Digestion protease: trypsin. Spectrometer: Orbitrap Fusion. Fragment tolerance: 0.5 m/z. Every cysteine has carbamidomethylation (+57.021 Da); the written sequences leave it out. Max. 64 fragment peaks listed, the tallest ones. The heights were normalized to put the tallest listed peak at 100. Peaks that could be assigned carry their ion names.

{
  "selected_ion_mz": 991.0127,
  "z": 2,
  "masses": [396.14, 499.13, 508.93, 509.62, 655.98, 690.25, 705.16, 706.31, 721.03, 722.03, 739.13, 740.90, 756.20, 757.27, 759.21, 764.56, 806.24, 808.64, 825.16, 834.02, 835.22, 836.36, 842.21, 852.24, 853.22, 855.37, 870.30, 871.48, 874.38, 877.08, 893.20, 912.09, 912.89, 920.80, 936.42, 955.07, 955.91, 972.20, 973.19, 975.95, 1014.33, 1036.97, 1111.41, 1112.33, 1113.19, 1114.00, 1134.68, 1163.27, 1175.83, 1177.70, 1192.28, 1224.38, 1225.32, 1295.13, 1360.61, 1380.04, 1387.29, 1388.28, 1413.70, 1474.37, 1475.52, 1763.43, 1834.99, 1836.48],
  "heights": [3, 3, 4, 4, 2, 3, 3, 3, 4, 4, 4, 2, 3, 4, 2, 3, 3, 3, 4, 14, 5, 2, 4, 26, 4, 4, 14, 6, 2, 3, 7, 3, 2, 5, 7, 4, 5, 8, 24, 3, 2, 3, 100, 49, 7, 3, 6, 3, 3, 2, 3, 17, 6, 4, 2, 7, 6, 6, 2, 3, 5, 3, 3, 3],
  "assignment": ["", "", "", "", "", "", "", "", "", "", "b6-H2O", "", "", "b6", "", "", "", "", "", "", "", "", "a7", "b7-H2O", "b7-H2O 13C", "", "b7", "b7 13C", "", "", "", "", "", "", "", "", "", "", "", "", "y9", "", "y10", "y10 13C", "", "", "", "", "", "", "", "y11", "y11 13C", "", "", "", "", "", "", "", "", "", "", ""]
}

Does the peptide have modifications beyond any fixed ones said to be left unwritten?
No, none.

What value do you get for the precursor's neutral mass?
1980.011 Da. Working: subtract the proton mass 1.00728 from the m/z, then multiply by 2.

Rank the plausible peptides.
YETLSYLPPLTDEQIAK 99%